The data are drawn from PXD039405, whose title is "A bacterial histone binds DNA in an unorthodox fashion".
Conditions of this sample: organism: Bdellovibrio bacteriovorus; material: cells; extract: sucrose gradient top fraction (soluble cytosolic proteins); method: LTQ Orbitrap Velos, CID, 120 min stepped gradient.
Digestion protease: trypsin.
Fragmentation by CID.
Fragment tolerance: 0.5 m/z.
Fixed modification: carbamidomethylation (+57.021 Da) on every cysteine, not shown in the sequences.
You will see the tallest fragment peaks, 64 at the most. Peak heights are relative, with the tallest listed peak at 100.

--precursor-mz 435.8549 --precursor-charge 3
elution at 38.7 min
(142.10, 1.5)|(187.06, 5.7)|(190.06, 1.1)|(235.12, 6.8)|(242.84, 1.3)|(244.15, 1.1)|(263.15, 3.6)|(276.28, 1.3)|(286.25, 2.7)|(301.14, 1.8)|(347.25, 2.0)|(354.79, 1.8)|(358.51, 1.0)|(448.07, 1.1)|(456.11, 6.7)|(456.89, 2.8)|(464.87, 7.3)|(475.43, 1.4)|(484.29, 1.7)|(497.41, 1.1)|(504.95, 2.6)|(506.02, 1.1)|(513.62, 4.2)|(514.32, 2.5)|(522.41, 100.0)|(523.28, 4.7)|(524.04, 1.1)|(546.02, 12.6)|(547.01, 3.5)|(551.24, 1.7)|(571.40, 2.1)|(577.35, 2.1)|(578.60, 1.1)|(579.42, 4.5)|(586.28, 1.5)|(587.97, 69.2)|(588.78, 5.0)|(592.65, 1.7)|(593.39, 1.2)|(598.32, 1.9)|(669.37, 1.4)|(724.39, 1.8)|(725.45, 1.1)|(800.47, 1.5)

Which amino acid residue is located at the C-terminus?
It is arginine (R).

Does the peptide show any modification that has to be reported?
None.

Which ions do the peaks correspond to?
347.25 is y3 | 464.87 is y8^2 | 522.41 is y9^2 | 587.97 is y10^2 | 263.15 is b2 | 235.12 is a2

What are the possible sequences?
MMDQMANHATR, probability 99%

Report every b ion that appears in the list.
b2.

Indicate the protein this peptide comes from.
SpoVR family protein (B9G79_17170, A0A1Z3NCL0, Bdellovibrio bacteriovorus), residues 125 to 135; the same sequence is also encoded elsewhere (other genes: 3).

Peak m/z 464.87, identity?
m/z 464.87 = y8^2; the last 8 residues (QMANHATR), charge 2+.